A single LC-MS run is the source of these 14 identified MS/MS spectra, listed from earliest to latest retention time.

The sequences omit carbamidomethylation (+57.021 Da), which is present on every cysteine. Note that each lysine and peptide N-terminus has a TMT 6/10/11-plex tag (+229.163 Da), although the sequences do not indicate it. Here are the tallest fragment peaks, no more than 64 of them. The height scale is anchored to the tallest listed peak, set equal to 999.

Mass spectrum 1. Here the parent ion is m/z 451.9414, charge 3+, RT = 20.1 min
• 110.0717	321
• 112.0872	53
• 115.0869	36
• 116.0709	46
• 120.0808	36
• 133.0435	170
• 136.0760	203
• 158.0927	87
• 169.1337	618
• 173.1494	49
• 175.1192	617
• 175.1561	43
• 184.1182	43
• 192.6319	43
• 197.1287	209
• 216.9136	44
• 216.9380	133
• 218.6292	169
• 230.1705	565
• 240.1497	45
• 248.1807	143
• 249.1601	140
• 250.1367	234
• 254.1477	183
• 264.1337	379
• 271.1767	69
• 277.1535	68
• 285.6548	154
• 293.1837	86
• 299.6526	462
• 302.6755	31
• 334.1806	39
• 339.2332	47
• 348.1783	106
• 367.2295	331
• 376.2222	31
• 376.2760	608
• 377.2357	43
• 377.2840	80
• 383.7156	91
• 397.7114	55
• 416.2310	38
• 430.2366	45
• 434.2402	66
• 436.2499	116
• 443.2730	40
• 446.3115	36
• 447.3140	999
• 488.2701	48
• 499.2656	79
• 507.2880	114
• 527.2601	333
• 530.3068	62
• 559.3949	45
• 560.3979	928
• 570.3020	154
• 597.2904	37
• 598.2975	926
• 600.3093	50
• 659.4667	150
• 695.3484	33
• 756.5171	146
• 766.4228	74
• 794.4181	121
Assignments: 376.2760 = y1, 447.3140 = y2, 560.3979 = y3, 659.4667 = y4, 756.5171 = y5, 367.2295 = b1, 184.1182 = b1++, 527.2601 = b2, 264.1337 = b2++, 598.2975 = b3, 299.6526 = b3++, 695.3484 = b4, 348.1783 = b4++, 794.4181 = b5, 397.7114 = b5++, 339.2332 = a1, 499.2656 = a2, 570.3020 = a3, 766.4228 = a5, 169.1337 = PV-CO internal, 197.1287 = PV internal, 110.0717 = Imm-H, 133.0435 = Imm-C(cam), 230.1705 = whole tag
Matches:
* HCAPVLAK [99%]
Calculated monoisotopic mass: 1352.8004 Da
Protein: Transcription initiation factor TFIID subunit 6 (Taf6, Q63801)
Measured neutral mass: 1352.802 Da
Order not shown by the fragments: none

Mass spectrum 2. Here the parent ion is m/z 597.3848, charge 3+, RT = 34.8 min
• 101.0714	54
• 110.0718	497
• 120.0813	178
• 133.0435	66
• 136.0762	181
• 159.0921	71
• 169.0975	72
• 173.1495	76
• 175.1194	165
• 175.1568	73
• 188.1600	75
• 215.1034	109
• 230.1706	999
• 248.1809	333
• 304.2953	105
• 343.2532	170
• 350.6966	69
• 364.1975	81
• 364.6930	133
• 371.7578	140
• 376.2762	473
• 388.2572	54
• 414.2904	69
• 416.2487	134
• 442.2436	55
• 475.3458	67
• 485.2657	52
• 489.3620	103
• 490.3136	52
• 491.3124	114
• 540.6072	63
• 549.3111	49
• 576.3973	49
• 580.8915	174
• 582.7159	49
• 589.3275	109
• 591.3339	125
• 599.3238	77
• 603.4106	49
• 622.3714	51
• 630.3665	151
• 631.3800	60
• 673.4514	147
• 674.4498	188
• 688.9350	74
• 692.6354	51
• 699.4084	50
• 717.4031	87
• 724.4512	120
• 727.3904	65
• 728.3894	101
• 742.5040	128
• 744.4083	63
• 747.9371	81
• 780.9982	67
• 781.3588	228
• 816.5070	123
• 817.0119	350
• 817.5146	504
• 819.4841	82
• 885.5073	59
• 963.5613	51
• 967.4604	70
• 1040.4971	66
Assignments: 376.2762 = y1, 490.3136 = y2, 603.4106 = y3, 580.8915 = y6++, 688.9350 = y8++, 724.4512 = y9++, 343.2532 = b1, 414.2904 = b2, 630.3665 = b4, 230.1706 = whole tag
Matches:
* LATDVTKINK [99%]
Calculated monoisotopic mass: 1789.1282 Da
Protein: Albumin (Alb, P02770)
Measured neutral mass: 1789.133 Da
Order not shown by the fragments: T3-D4, V5-K7

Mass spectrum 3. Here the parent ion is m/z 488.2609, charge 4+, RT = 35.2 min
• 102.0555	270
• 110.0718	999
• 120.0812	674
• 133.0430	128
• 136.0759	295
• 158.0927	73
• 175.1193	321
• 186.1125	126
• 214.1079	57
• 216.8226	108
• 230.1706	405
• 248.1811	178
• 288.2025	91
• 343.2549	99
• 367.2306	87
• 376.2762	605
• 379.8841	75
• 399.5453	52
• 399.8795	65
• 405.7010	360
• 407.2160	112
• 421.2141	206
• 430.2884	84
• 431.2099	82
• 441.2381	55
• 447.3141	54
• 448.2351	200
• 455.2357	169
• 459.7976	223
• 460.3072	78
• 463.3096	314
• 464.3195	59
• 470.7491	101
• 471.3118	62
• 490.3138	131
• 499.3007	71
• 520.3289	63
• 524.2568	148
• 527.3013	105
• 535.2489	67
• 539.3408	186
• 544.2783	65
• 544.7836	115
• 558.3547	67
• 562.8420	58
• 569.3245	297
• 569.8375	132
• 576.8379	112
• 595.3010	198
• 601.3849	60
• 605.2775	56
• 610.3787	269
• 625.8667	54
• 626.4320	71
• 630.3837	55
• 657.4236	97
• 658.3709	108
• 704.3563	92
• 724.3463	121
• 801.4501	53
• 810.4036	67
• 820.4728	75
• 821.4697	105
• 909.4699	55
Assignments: 376.2762 = y1, 463.3096 = y2, 610.3787 = y3, 810.4036 = b6, 405.7010 = b6++, 909.4699 = b7, 455.2357 = b7++, 535.2489 = b8++, 605.2775 = b10-H2O++, 102.0555 = Imm-E, 110.0718 = Imm-H, 120.0812 = Imm-F, 133.0430 = Imm-C(cam), 230.1706 = whole tag
Matches:
* AHDGAEVCSAIFSK [90%]
Calculated monoisotopic mass: 1949.0082 Da
Protein: Cleavage stimulation factor subunit 1 (Cstf1, Q5BJQ6)
Measured neutral mass: 1949.014 Da
Order not shown by the fragments: A1-E6, S9-I11

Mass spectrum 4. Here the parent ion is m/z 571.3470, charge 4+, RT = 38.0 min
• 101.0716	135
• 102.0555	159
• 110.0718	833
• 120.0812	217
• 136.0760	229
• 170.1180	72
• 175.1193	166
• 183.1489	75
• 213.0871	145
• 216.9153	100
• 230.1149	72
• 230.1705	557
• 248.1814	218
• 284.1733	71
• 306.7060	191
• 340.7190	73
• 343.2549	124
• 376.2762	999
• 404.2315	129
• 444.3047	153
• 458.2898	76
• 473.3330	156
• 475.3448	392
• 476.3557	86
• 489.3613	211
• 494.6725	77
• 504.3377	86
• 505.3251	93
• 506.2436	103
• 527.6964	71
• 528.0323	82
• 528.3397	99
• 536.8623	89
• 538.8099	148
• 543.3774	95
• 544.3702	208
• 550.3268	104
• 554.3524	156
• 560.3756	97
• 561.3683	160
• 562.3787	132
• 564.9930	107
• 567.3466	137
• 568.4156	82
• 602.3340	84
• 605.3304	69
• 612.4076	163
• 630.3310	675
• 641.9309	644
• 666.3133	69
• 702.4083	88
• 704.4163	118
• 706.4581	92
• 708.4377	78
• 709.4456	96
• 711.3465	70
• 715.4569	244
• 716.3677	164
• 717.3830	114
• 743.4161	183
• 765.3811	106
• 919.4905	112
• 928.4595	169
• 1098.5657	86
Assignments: 376.2762 = y1, 505.3251 = y2, 715.4569 = y4, 536.8623 = y5++, 641.9309 = y7++, 706.4581 = y8++, 404.2315 = b2, 630.3310 = b4, 743.4161 = b5, 602.3340 = a4, 101.0716 = Imm-Q, 102.0555 = Imm-E, 230.1705 = whole tag
Matches:
* SSPEIQEPIKPLEK [99%]
Calculated monoisotopic mass: 2281.3502 Da
Protein: RAB11-binding protein RELCH (Relch, A0A8I5ZRA1)
Measured neutral mass: 2281.359 Da
Order not shown by the fragments: S1-S2, P3-E4, P8-I9, P11-L12

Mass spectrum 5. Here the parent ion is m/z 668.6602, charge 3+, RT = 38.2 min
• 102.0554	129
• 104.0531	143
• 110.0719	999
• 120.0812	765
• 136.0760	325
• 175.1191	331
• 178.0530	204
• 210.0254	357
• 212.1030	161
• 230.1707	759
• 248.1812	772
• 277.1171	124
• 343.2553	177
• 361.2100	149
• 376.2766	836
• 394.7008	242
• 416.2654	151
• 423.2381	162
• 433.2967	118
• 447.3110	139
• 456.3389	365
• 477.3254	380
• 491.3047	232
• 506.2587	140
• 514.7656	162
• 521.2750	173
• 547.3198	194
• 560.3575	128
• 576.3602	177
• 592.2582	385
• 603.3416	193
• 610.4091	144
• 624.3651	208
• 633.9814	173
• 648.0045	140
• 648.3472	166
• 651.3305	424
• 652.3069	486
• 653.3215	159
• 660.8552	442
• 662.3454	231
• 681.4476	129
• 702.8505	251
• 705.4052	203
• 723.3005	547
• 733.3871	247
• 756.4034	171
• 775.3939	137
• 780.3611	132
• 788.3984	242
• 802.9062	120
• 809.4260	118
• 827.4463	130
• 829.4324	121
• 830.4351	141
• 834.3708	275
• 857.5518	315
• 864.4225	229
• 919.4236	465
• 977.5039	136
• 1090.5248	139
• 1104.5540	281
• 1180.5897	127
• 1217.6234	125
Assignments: 376.2766 = y1, 477.3254 = y2, 624.3651 = y3, 592.2582 = b3, 723.3005 = b4, 919.4236 = b6, 560.3575 = y3-CH4SO, 102.0554 = Imm-E, 104.0531 = Imm-M, 120.0812 = Imm-F, 230.1707 = whole tag
Matches:
* SCDMPVFENAM(+15.99)TK [99%]
Calculated monoisotopic mass: 2002.9568 Da
Protein: Complement factor H (Cfh, Q91YB6)
Measured neutral mass: 2002.959 Da
Order not shown by the fragments: S1-D3, P5-V6, F7-A10

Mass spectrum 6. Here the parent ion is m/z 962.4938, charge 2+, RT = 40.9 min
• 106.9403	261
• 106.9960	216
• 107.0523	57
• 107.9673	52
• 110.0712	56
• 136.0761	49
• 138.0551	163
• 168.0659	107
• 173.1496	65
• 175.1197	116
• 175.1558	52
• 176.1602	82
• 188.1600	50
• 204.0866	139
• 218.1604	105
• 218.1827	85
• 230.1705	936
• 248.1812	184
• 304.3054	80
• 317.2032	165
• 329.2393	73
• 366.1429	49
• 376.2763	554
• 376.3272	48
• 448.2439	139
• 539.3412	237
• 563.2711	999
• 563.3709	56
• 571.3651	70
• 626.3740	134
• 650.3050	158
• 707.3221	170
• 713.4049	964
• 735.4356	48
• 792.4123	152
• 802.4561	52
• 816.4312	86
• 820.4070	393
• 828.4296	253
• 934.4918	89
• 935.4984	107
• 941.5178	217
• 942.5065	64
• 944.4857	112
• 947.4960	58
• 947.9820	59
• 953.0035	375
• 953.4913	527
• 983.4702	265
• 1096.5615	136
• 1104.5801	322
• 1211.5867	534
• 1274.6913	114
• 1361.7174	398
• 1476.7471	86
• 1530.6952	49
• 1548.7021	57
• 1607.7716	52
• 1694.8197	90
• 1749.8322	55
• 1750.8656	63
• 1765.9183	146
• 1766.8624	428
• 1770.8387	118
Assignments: 376.2763 = y1, 539.3412 = y2, 626.3740 = y3, 713.4049 = y4, 828.4296 = y5, 941.5178 = y6, 1104.5801 = y7, 1274.6913 = y9, 1361.7174 = y10, 1476.7471 = y11, 1607.7716 = y12, 317.2032 = b1, 448.2439 = b2, 563.2711 = b3, 650.3050 = b4, 707.3221 = b5, 820.4070 = b6, 983.4702 = b7, 1096.5615 = b8, 1211.5867 = b9, 1548.7021 = b12, 1530.6952 = b12-H2O, 792.4123 = a6, 953.4913 = prec-H2O++, 136.0761 = Imm-Y, 230.1705 = whole tag
Matches:
* SMDSGIYLDSSYK [99%]
Calculated monoisotopic mass: 1922.9701 Da
Protein: Caspase-3 (Casp3, P55213)
Measured neutral mass: 1922.973 Da
Order not shown by the fragments: none

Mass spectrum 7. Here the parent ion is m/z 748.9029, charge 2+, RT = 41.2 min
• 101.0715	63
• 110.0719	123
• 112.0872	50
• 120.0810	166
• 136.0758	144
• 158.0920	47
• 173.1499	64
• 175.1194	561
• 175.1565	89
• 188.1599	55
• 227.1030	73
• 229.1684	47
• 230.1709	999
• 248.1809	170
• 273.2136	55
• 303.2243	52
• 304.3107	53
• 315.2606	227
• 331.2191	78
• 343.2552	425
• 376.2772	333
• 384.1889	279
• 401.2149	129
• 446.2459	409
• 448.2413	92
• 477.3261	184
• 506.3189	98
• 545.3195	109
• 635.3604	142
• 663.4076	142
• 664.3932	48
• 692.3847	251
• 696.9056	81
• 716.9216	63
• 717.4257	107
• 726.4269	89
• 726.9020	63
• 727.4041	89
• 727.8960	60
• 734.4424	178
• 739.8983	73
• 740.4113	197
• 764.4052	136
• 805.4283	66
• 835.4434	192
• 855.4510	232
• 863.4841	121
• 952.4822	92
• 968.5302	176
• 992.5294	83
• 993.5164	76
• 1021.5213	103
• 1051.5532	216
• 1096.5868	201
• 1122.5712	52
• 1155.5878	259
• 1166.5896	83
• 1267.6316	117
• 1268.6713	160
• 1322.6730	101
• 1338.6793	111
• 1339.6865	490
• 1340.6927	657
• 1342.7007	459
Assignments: 175.1194 = y1, 401.2149 = y3, 805.4283 = y6, 952.4822 = y7, 1051.5532 = y8, 1166.5896 = y9, 331.2191 = b1, 446.2459 = b2, 545.3195 = b3, 692.3847 = b4, 855.4510 = b5, 968.5302 = b6, 1096.5868 = b7, 1322.6730 = b9, 158.0920 = y1-NH3, 384.1889 = y3-NH3, 303.2243 = a1, 664.3932 = a4, 739.8983 = prec-H2O++, 101.0715 = Imm-Q, 112.0872 = Imm-R-NH3, 120.0810 = Imm-F, 136.0758 = Imm-Y, 230.1709 = whole tag
Matches:
* TDVFYLQPER [99%]
Calculated monoisotopic mass: 1495.7874 Da
Protein: Zinc finger MYM-type containing 4 (Zmym4, A0A8I5YBQ0)
Measured neutral mass: 1495.791 Da
Order not shown by the fragments: P8-E9
Likely co-fragmented peptide: IYEEAWTK, charge 2, m/z 749.42; its peaks: 376.2772 = y1, 477.3261 = y2, 506.3189 = b2, 635.3604 = b3, 663.4076 = y3, 734.4424 = y4, 764.4052 = b4, 835.4434 = b5, 863.4841 = y5, 992.5294 = y6, 1021.5213 = b6, 1122.5712 = b7, 1155.5878 = y7

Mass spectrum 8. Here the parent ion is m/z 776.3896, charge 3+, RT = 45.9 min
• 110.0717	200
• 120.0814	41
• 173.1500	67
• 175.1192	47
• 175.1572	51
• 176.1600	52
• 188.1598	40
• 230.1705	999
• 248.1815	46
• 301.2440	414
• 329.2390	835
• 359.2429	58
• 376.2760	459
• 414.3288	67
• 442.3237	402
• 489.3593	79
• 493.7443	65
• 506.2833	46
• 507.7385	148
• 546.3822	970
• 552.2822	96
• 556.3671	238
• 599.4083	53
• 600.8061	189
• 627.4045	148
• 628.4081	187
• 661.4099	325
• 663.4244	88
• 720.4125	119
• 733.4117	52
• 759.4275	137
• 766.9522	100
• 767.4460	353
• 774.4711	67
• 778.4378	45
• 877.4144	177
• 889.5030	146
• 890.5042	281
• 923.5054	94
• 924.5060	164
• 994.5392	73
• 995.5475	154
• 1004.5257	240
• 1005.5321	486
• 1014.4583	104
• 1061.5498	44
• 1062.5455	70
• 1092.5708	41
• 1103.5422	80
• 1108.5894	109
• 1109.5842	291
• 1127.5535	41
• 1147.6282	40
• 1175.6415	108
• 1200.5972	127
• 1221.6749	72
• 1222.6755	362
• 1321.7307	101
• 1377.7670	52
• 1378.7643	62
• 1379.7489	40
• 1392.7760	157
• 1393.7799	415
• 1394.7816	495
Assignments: 175.1192 = y1, 359.2429 = y3, 1103.5422 = y10, 552.2822 = y10++, 1200.5972 = y11, 600.8061 = y11++, 877.4144 = b5, 1014.4583 = b6, 507.7385 = b6++, 1127.5535 = b7, 110.0717 = Imm-H, 120.0814 = Imm-F, 230.1705 = whole tag
Matches:
* CLCVDHLPPGFNDVDALR [90%]
Calculated monoisotopic mass: 2326.1401 Da
Measured neutral mass: 2326.147 Da
Order not shown by the fragments: C1-D5, P9-D15, A16-L17
Likely co-fragmented peptide: VINAFDDGLK, charge 2, m/z 775.45; its peaks: 376.2760 = y1, 442.3237 = b2, 489.3593 = y2, 546.3822 = y3, 556.3671 = b3, 627.4045 = b4, 661.4099 = y4, 774.4711 = b5, 889.5030 = b6, 923.5054 = y6, 994.5392 = y7, 1004.5257 = b7, 1061.5498 = b8, 1108.5894 = y8, 1221.6749 = y9

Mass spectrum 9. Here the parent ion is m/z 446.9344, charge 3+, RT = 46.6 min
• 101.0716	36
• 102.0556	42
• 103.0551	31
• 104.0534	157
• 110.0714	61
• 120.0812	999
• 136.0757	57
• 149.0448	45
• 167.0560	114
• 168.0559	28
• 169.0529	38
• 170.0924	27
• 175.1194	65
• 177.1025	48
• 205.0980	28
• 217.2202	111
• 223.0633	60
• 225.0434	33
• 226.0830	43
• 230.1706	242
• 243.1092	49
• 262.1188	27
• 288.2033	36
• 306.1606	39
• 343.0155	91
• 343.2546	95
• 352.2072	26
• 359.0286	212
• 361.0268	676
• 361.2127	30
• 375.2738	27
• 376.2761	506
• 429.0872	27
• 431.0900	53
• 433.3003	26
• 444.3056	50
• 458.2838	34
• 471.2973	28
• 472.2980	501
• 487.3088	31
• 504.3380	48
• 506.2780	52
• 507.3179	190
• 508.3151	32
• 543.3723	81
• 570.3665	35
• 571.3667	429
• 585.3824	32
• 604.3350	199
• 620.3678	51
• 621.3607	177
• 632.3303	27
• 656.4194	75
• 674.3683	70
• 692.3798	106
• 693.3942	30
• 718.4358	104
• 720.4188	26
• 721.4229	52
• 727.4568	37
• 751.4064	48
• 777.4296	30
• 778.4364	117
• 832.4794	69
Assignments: 376.2761 = y1, 507.3179 = y2, 621.3607 = y3, 343.2546 = b1, 472.2980 = b2, 571.3667 = b3, 718.4358 = b4, 832.4794 = b5, 604.3350 = y3-NH3, 751.4064 = y4-NH3, 444.3056 = a2, 543.3723 = a3, 262.1188 = FN internal, 102.0556 = Imm-E, 104.0534 = Imm-M, 120.0812 = Imm-F, 230.1706 = whole tag
Matches:
* LEVFNMK [98%]
Calculated monoisotopic mass: 1337.7783 Da
Measured neutral mass: 1337.781 Da
Order not shown by the fragments: none

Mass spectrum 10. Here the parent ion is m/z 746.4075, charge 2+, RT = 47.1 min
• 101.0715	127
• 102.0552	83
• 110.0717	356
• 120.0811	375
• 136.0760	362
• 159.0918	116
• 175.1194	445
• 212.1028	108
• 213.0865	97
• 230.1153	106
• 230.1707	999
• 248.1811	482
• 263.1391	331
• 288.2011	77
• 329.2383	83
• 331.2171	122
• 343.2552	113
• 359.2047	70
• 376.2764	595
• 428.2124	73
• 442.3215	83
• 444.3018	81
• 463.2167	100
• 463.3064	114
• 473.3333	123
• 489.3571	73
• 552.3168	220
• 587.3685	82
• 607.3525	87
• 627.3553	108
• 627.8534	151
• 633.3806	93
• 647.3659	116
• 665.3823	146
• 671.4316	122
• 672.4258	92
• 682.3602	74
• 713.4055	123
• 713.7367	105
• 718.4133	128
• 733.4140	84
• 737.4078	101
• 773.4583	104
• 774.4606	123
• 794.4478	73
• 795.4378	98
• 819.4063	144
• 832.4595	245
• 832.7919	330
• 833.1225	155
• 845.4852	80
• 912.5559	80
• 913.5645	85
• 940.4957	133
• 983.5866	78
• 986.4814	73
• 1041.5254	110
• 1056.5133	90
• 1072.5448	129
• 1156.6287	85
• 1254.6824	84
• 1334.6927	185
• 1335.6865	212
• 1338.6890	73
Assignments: 175.1194 = y1, 288.2011 = y2, 552.3168 = y4, 331.2171 = b1, 444.3018 = b2, 940.4957 = b6, 1041.5254 = b7, 737.4078 = prec-H2O++, 120.0811 = Imm-F, 136.0760 = Imm-Y, 230.1707 = whole tag
Matches:
* TLYFADTYLR [99%]
Calculated monoisotopic mass: 1490.7972 Da
Measured neutral mass: 1490.800 Da
Order not shown by the fragments: Y3-D6

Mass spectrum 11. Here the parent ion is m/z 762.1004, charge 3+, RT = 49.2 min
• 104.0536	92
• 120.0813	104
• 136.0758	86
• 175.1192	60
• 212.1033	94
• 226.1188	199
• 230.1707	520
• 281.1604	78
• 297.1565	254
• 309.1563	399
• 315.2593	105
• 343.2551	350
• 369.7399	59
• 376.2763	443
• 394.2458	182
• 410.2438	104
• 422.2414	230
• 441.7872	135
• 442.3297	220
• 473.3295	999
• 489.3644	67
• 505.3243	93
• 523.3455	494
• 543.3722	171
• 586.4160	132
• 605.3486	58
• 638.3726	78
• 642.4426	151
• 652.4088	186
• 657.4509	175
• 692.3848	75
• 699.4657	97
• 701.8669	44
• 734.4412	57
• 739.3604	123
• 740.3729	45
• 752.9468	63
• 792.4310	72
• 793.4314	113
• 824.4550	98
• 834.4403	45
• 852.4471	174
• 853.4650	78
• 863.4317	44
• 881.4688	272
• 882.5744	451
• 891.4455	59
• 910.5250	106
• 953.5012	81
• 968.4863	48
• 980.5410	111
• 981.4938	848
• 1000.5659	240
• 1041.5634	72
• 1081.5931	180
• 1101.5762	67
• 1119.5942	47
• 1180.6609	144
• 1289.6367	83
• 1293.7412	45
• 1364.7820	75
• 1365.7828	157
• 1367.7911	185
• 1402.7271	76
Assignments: 376.2763 = y1, 473.3295 = y2, 586.4160 = y3, 657.4509 = y4, 882.5744 = y6, 441.7872 = y6++, 652.4088 = y10++, 739.3604 = b5, 852.4471 = b6, 981.4938 = b7, 1289.6367 = b10, 1402.7271 = b11, 910.5250 = y15-NH3++, 834.4403 = b6-H2O, 953.5012 = a7, 297.1565 = PQA internal, 309.1563 = PPN internal, 410.2438 = IPQA internal, 422.2414 = PPNI internal, 104.0536 = Imm-M, 120.0813 = Imm-F, 230.1707 = whole tag
Matches:
* SMFGSLEPPNIPQALPK [99%]
Calculated monoisotopic mass: 2283.2703 Da
Protein: Phosphoinositide 3-kinase regulatory subunit 4 (Pik3r4, P0C0R5)
Measured neutral mass: 2283.279 Da
Order not shown by the fragments: S1-S5, P8-N10, P12-Q13
Likely co-fragmented peptide: LVTVGWDFK, charge 2, m/z 761.96; its peaks: 523.3455 = y2, 543.3722 = b3, 638.3726 = y3, 642.4426 = b4, 699.4657 = b5, 824.4550 = y4, 881.4688 = y5, 980.5410 = y6, 1000.5659 = b7, 1081.5931 = y7, 1180.6609 = y8

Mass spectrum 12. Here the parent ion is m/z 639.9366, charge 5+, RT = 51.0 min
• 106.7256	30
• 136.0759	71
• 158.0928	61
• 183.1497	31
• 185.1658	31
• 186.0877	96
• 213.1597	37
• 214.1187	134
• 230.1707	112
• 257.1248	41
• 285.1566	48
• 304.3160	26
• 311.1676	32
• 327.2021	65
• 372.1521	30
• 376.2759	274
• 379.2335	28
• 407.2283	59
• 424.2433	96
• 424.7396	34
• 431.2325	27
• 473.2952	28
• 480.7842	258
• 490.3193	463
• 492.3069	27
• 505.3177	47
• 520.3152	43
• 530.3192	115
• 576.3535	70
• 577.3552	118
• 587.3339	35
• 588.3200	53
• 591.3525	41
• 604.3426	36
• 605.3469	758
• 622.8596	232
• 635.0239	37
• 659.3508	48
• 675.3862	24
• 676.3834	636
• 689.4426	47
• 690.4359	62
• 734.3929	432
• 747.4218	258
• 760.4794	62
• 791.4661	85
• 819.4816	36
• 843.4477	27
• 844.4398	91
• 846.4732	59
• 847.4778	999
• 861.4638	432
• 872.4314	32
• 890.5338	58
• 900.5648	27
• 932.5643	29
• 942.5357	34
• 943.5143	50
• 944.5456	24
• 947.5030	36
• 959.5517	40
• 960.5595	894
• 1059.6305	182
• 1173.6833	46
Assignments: 376.2759 = y1, 490.3193 = y2, 577.3552 = y3, 690.4359 = y4, 900.5648 = y6, 492.3069 = b2, 791.4661 = b4, 890.5338 = b5, 473.2952 = y2-NH3, 136.0759 = Imm-Y, 230.1707 = whole tag
Matches:
* YVWLVYEQEQPLNCDEPILSNK [90%]
Calculated monoisotopic mass: 3194.6364 Da
Protein: Phosphatidylethanolamine-binding protein 1 (Pebp1, P31044)
Measured neutral mass: 3194.647 Da
Order not shown by the fragments: Y1-V2, W3-L4, Y6-E16, P17-I18

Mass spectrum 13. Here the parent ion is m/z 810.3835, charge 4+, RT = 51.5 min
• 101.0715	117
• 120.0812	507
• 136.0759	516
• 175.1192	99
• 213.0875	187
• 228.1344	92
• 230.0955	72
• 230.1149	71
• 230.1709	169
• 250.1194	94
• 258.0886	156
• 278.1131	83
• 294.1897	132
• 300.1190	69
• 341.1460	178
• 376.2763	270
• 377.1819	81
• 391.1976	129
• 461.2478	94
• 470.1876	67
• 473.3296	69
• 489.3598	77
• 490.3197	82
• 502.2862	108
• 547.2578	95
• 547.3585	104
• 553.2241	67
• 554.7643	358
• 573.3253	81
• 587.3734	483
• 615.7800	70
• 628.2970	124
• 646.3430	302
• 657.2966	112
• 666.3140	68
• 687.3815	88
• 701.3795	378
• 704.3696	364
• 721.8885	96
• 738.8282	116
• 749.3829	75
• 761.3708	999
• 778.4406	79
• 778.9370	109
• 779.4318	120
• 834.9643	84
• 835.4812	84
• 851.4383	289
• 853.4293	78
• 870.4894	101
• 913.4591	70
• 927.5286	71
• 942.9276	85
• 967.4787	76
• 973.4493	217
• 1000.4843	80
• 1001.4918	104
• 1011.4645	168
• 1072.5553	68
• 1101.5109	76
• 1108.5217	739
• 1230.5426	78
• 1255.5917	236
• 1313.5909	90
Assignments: 175.1192 = y1, 461.2478 = y4, 704.3696 = y7, 851.4383 = y8, 1011.4645 = y9, 1108.5217 = y10, 554.7643 = y10++, 1255.5917 = y11, 628.2970 = y11++, 646.3430 = b4, 761.3708 = b5, 973.4493 = b7, 1101.5109 = b8, 1230.5426 = b9, 1313.5909 = b10-H2O, 213.0875 = DP internal, 228.1344 = IN internal, 230.0955 = PC-CO internal, 250.1194 = NY-CO internal, 258.0886 = PC internal, 278.1131 = NY internal, 341.1460 = PDQ internal, 377.1819 = NYV internal, 391.1976 = YIN internal, 470.1876 = PDQE internal, 101.0715 = Imm-Q, 120.0812 = Imm-F, 136.0759 = Imm-Y, 230.1709 = whole tag
Matches:
* EMGVDPDQETYINYVFPCFGSVQSAR [90%]
Calculated monoisotopic mass: 3237.4950 Da
Protein: Leucine-rich PPR motif-containing protein, mitochondrial (Lrpprc, Q5SGE0)
Measured neutral mass: 3237.505 Da
Order not shown by the fragments: E1-V4, P6-D7, T10-V15, G20-V22, Q23-A25

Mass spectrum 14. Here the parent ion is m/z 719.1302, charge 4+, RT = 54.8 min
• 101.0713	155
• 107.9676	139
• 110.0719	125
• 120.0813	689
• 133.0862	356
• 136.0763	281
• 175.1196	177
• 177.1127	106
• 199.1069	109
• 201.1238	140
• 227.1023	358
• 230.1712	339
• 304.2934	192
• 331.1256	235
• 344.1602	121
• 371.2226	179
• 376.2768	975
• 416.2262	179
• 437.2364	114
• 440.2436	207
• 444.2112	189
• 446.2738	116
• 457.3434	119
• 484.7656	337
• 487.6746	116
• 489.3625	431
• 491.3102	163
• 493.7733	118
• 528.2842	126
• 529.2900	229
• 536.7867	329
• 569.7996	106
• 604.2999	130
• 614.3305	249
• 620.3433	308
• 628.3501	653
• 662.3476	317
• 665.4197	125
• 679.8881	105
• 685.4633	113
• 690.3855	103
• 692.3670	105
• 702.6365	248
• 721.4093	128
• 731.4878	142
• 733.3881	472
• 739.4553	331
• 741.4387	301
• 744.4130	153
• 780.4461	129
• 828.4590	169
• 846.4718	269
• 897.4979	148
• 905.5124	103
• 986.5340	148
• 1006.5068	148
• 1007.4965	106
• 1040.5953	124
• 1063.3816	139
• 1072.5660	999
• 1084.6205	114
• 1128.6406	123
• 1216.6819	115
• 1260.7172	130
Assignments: 175.1196 = y1, 446.2738 = y4, 662.3476 = y6, 733.3881 = y7, 846.4718 = y8, 1072.5660 = y10, 536.7867 = y10++, 529.2900 = b3, 628.3501 = b4, 741.4387 = b5, 828.4590 = b6, 986.5340 = b8, 897.4979 = b7-H2O, 331.1256 = SQD internal, 444.2112 = LSQD internal, 101.0713 = Imm-Q, 230.1712 = whole tag
Matches:
* SPDVISSASTALSQDIPEIASEALSR [90%]
Calculated monoisotopic mass: 2872.4869 Da
Protein: Enhancer of mRNA-decapping protein 4 (Edc4, Q3ZAV8)
Measured neutral mass: 2872.492 Da
Order not shown by the fragments: S1-D3, S7-A8, S9-I16, P17-E18, S21-E22, A23-S25

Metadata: Sample origin: Rattus norvegicus. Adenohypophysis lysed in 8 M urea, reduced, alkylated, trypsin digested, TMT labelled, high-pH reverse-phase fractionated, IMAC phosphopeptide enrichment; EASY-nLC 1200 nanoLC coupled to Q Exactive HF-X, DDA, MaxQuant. Sample details: material: adenohypophysis; multiplexed conditions: negative control and GnRH (gonadorelin) treated. Peptides were produced with trypsin as the protease. Fragmentation = HCD.